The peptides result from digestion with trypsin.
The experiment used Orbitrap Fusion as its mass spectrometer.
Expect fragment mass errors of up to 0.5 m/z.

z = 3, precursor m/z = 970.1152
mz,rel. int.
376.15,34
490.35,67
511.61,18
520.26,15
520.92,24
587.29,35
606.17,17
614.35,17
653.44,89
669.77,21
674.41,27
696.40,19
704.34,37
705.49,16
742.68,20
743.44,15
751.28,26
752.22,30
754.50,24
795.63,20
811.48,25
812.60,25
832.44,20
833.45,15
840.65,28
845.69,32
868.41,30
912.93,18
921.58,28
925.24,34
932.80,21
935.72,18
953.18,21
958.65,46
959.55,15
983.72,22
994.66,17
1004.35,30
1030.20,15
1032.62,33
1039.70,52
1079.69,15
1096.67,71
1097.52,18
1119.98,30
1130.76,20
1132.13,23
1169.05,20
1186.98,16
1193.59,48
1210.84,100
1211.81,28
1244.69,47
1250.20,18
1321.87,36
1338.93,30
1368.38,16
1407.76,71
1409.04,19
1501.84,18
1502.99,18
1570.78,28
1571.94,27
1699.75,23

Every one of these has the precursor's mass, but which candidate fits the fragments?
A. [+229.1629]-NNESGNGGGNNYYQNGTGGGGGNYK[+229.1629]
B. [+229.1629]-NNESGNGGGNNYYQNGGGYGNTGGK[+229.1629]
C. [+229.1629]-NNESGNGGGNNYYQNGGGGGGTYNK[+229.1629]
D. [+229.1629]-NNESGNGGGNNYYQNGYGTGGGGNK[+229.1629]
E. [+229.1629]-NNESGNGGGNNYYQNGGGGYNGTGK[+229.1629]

C, which is [+229.1629]-NNESGNGGGNNYYQNGGGGGGTYNK[+229.1629]. In terms of matched b and y ions, the counts are 22 for A, 24 for B, 27 for C, 22 for D and 24 for E.

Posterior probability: 0.99
Fragment ions:
* 376.15 = y1+
* 490.35 = y2+
* 587.29 = b3+
* 606.17 = y11++
* 653.44 = y3+
* 669.77 = y12++
* 674.41 = b4+
* 704.34 = b12++
* 742.68 = y13-H2O++
* 751.28 = y13++
* 754.50 = y4+
* 811.48 = y5+
* 845.69 = b6+
* 868.41 = y6+
* 935.72 = b16++
* 983.72 = b18-H2O++
* 1004.35 = y18++
* 1032.62 = y19++
* 1039.70 = y9+
* 1079.69 = y10-NH3+
* 1096.67 = y10+
* 1097.52 = y10+ isotope
* 1130.76 = b10+
* 1210.84 = y11+
* 1211.81 = y11+ isotope
* 1244.69 = b11+
* 1338.93 = y12+
* 1407.76 = b12+
* 1501.84 = y13+
* 1502.99 = y13+ isotope
* 1570.78 = b13+
* 1571.94 = b13+ isotope